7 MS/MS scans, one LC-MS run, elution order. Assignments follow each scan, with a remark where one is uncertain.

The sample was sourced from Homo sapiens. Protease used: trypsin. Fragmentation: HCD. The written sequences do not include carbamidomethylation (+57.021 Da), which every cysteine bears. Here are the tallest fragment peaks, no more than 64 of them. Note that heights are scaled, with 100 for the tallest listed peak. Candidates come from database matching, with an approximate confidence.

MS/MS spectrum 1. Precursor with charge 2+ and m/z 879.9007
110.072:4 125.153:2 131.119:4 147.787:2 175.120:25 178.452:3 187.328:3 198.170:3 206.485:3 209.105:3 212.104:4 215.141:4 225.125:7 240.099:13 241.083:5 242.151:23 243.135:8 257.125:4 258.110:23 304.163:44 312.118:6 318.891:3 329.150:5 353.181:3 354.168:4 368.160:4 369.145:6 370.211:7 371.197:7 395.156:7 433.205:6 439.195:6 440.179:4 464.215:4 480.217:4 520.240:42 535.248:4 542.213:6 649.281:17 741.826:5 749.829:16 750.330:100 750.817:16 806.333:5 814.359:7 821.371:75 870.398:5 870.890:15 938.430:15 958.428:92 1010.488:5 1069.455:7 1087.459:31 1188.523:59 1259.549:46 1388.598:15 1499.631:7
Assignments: y(1)+ 175.120 | y(2)+ 304.163 | y(3)+ 433.205 | y(4)+ 520.240 | y(5)+ 649.281 | y(6)+ 750.330 | y(7)+ 821.371 | y(8)+ 958.428 | y(9)+ 1087.459 | y(10)+ 1188.523 | y(11)+ 1259.549 | y(12)+ 1388.598 | b(2)+ 242.151 | b(3)+ 371.197 | b(8)+ 938.430 | y(9)-H2O+ 1069.455 | y(13)-H2O+ 1499.631 | y(13)-NH3++ 750.817 | y(14)-H2O++ 814.359 | b(2)-NH3+ 225.125 | b(3)-H2O+ 353.181 | b(3)-NH3+ 354.168 | p-H2O++ 870.890 | HA internal 209.105 | QQ[+0.9840] internal 258.110 | TEH internal 368.160 | ATEH internal 439.195 | imm(H) 110.072
First choice: LQQ[+0.9840]EATEHATESEER, 80%; alternatively LQ[+0.9840]QEATEHATESEER, 10%; alternatively LQQEATEHATESEER isolated at M+1, 5%
Measured neutral mass: 1757.787 Da

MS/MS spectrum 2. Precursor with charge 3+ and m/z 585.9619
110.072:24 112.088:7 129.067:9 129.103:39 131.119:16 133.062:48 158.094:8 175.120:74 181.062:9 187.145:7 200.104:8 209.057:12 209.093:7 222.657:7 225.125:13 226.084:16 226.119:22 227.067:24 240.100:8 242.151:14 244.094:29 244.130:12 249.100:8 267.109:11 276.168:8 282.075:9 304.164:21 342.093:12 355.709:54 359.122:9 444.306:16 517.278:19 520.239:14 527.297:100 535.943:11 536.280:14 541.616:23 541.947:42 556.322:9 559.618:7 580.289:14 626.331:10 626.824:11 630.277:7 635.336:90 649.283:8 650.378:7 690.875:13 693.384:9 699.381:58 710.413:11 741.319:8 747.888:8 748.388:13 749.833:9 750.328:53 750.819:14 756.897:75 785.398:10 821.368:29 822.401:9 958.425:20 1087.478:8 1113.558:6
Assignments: y(1)+ 175.120 | y(3)+ 444.306 | y(3)++ 222.657 | y(5)+ 710.413 | y(5)++ 355.709 | y(8)++ 527.297 | y(10)++ 635.336 | y(11)++ 699.381 | y(12)++ 756.897 | b(2)+ 244.094 | b(3)+ 359.122 | y(1)-NH3+ 158.094 | y(4)-NH3+ 556.322 | y(5)-NH3+ 693.384 | y(10)-H2O++ 626.331 | y(10)-NH3++ 626.824 | y(11)-NH3++ 690.875 | y(12)-H2O++ 747.888 | y(12)-NH3++ 748.388 | b(2)-H2O+ 226.084 | b(2)-NH3+ 227.067 | b(3)-NH3+ 342.093 | p-NH3+++ 580.289 | DK internal 244.130 | EH-H2O internal 249.100 | EH internal 267.109 | imm(H) 110.072 | imm(R-NH3) 112.088
First choice: DQDKTDTLEHELRR, 99%
Measured neutral mass: 1754.864 Da

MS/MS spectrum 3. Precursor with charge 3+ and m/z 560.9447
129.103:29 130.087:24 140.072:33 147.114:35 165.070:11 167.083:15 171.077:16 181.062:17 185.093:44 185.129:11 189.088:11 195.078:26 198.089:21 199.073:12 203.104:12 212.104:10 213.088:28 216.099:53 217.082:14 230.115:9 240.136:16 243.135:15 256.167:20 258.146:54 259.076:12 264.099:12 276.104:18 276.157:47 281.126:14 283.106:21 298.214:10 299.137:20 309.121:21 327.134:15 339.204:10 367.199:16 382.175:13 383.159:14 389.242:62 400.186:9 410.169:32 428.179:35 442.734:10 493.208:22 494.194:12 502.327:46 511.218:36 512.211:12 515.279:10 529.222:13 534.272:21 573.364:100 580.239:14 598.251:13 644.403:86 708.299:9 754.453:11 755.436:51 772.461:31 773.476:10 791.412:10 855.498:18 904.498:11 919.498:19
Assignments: y(1)+ 147.114 | y(2)+ 276.157 | y(3)+ 389.242 | y(4)+ 502.327 | y(5)+ 573.364 | y(6)+ 644.403 | y(7)+ 772.461 | y(8)+ 919.498 | y(1)-H2O+ 129.103 | y(1)-NH3+ 130.087 | y(2)-H2O+ 258.146 | y(7)-H2O+ 754.453 | y(7)-NH3+ 755.436 | y(8)-CH4SO+ 855.498 | y(9)-H2O++ 515.279 | b(2)-H2O+ 213.088 | b(3)-H2O+ 327.134 | b(4)-H2O+ 428.179 | a(2)+ 203.104 | TS-H2O internal 171.077 | AL internal 185.129 | TS internal 189.088 | TN-H2O internal 198.089 | TN internal 216.099 | LE internal 243.135 | AAL internal 256.167 | QM[+15.9949] internal 276.104 | ALL internal 298.214
First choice: ETNTTSQM[+15.9949]QAALLEK, 99%
Measured neutral mass: 1679.812 Da

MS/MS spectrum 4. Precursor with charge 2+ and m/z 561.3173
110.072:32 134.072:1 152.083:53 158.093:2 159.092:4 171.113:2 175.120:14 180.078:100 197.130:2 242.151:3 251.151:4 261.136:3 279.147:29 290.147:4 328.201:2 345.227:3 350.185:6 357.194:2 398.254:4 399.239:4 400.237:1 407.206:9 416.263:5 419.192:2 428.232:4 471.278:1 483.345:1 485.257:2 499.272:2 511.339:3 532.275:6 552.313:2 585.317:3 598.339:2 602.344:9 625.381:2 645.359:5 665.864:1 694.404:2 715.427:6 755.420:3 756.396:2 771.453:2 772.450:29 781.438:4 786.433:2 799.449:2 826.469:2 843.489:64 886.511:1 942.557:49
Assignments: y(1)+ 175.120 | y(3)+ 345.227 | y(4)+ 416.263 | y(5)+ 602.344 | y(6)+ 715.427 | y(7)+ 772.450 | y(8)+ 843.489 | y(9)+ 942.557 | b(1)+ 180.078 | b(2)+ 279.147 | b(3)+ 350.185 | b(4)+ 407.206 | y(1)-NH3+ 158.093 | y(3)-NH3+ 328.201 | y(4)-H2O+ 398.254 | y(4)-NH3+ 399.239 | y(5)-NH3+ 585.317 | y(7)-NH3+ 755.420 | y(8)-NH3+ 826.469 | b(2)-H2O+ 261.136 | a(1)+ 152.083 | a(2)+ 251.151 | p-H2O++ 552.313 | VA internal 171.113 | AGL internal 242.151 | GLW internal 357.194 | AGLW internal 428.232 | imm(H) 110.072 | imm(W) 159.092
First choice: [+42.0106]-HVAGLWAGLR, 99%
Measured neutral mass: 1120.620 Da

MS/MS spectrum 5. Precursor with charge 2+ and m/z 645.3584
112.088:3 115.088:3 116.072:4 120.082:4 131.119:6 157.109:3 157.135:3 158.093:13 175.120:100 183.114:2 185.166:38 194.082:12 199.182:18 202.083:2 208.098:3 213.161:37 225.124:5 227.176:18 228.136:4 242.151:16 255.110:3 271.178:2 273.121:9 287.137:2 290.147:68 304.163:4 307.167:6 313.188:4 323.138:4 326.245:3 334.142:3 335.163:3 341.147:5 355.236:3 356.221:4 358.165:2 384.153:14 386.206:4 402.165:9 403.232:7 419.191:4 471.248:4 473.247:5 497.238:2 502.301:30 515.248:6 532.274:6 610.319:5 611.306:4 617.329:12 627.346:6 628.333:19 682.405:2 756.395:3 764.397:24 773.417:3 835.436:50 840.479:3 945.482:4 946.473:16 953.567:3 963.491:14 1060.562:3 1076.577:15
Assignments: y(1)+ 175.120 | y(2)+ 304.163 | y(3)+ 403.232 | y(4)+ 502.301 | y(5)+ 617.329 | y(6)+ 764.397 | y(7)+ 835.436 | y(8)+ 963.491 | y(9)+ 1076.577 | b(2)+ 213.161 | b(3)+ 326.245 | y(1)-H2O+ 157.109 | y(1)-NH3+ 158.093 | y(2)-NH3+ 287.137 | y(3)-NH3+ 386.206 | y(8)-H2O+ 945.482 | y(8)-NH3+ 946.473 | y(8)-H2O++ 473.247 | a(2)+ 185.166 | LL-CO internal 199.182 | LL internal 227.176 | LQ internal 242.151 | LQA internal 313.188 | AFD internal 334.142 | LLQ internal 355.236 | imm(R-NH3) 112.088 | imm(F) 120.082
First choice: VLLQAFDVVER isolated at M+1, 90%
Measured neutral mass: 1288.702 Da (M+1 peak)

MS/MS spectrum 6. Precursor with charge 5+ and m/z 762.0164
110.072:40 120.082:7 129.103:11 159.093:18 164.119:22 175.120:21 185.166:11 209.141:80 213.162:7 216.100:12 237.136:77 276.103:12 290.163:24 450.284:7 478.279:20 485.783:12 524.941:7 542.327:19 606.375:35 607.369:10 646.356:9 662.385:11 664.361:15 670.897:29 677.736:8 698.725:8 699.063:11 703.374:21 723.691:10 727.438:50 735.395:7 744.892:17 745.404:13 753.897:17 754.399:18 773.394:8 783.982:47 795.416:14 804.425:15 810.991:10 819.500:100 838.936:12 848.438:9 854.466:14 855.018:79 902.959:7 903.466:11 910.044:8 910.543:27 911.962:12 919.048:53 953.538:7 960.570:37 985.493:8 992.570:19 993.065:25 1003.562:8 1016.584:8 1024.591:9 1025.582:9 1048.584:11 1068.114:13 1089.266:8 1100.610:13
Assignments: y(1)+ 175.120 | y(10)++ 485.783 | y(11)++ 542.327 | y(12)++ 606.375 | y(13)++ 670.897 | y(14)++ 727.438 | y(15)++ 783.982 | y(16)++ 819.500 | y(17)++ 855.018 | y(18)++ 919.048 | y(19)++ 992.570 | b(2)+ 237.136 | b(5)+ 478.279 | b(6)+ 664.361 | b(7)+ 735.395 | b(12)++ 646.356 | b(13)++ 703.374 | b(14)++ 753.897 | b(15)++ 804.425 | b(17)++ 911.962 | b(18)++ 985.493 | b(20)+++ 723.691 | y(9)-NH3+ 854.466 | y(10)-NH3+ 953.538 | y(13)-NH3++ 662.385 | y(16)-NH3++ 810.991 | y(18)-H2O++ 910.044 | y(18)-NH3++ 910.543 | y(19)-CH4SO++ 960.570 | b(3)-H2O+ 290.163 | b(14)-H2O++ 744.892 | b(15)-H2O++ 795.416 | b(16)-H2O++ 838.936 | b(17)-H2O++ 902.959 | a(2)+ 209.141 | a(5)+ 450.284 | LV-CO internal 185.166 | LV internal 213.162 | TN internal 216.100 | QM[+15.9949] internal 276.103 | imm(H) 110.072 | imm(W) 159.093 | b(14)++ M+1 754.399 | b(17)-H2O++ M+1 903.466 | y(19)++ M+1 993.065
First choice: HVAGLWAGLRETNTTSQM[+15.9949]QAALLEKLVGGQAGLGRR, 99%
Measured neutral mass: 3805.046 Da

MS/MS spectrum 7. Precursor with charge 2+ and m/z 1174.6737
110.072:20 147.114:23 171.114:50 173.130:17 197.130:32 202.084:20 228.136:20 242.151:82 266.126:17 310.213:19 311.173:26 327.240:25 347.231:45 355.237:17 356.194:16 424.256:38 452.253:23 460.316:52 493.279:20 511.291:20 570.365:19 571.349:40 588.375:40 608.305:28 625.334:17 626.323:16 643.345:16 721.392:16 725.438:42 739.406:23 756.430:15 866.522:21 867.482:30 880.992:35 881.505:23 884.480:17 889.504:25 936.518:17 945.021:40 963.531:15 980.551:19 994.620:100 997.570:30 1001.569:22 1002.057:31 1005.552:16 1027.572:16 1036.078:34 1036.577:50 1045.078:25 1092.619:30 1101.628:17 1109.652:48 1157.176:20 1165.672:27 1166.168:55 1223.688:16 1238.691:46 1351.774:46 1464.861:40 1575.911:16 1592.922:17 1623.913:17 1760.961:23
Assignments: y(1)+ 147.114 | y(3)+ 347.231 | y(4)+ 460.316 | y(5)+ 588.375 | y(6)+ 725.438 | y(8)+ 994.620 | y(9)+ 1109.652 | y(10)+ 1238.691 | y(11)+ 1351.774 | y(12)+ 1464.861 | y(13)+ 1592.922 | b(2)+ 171.114 | b(3)+ 242.151 | b(4)+ 355.237 | b(7)+ 643.345 | b(8)+ 756.430 | b(10)+ 997.570 | b(15)+ 1623.913 | b(16)+ 1760.961 | b(16)++ 880.992 | b(17)++ 945.021 | b(18)++ 1001.569 | b(19)++ 1045.078 | b(20)++ 1101.628 | y(5)-H2O+ 570.365 | y(5)-NH3+ 571.349 | y(9)-NH3+ 1092.619 | b(5)-NH3+ 452.253 | b(7)-H2O+ 625.334 | b(7)-NH3+ 626.323 | b(8)-NH3+ 739.406 | b(10)-NH3+ 980.551 | b(19)-H2O++ 1036.078 | a(4)+ 327.240 | p-H2O++ 1165.672 | p-NH3++ 1166.168 | NS internal 202.084 | LN internal 228.136 | HQ internal 266.126 | GALN internal 356.194 | imm(H) 110.072 | b(19)-H2O++ M+1 1036.577
First choice: LGALNSSLQLLEDRLHQLSLK, 99%
Measured neutral mass: 2347.333 Da